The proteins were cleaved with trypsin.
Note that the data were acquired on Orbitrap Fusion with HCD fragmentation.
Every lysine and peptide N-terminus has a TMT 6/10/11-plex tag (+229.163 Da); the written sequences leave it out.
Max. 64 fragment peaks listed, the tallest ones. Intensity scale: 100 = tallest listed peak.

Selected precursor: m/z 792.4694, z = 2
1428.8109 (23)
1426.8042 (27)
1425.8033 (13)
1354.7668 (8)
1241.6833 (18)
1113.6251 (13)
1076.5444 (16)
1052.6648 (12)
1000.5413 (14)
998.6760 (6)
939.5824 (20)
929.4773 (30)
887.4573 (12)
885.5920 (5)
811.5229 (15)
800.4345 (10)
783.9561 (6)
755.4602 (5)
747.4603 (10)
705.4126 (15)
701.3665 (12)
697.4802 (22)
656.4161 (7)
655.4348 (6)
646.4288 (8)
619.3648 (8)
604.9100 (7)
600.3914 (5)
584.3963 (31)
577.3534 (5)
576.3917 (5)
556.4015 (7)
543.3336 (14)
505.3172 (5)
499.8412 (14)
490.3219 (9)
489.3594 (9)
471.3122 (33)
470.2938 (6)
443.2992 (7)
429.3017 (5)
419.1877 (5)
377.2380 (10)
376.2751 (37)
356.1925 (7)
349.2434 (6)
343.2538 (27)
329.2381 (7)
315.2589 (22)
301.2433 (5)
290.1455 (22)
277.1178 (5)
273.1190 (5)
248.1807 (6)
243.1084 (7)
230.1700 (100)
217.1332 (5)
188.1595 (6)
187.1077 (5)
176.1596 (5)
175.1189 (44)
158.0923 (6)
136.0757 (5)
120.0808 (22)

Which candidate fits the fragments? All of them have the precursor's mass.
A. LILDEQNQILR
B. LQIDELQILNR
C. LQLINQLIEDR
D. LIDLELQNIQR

Option C, LQLINQLIEDR. Count the b and y ions that match: 3 for A, 7 for B, 14 for C and 3 for D.

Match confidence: 99%
Peak identities: 158.0923 -> y1-NH3, 175.1189 -> y1, 230.1700 -> whole tag, 273.1190 -> y2-NH3, 290.1455 -> y2, 315.2589 -> a1, 343.2538 -> b1, 356.1925 -> internal INQ, 419.1877 -> y3, 471.3122 -> b2, 556.4015 -> a3, 584.3963 -> b3, 697.4802 -> b4, 783.9561 -> p-NH3++, 811.5229 -> b5, 887.4573 -> y7, 939.5824 -> b6, 1000.5413 -> y8, 1052.6648 -> b7, 1113.6251 -> y9, 1241.6833 -> y10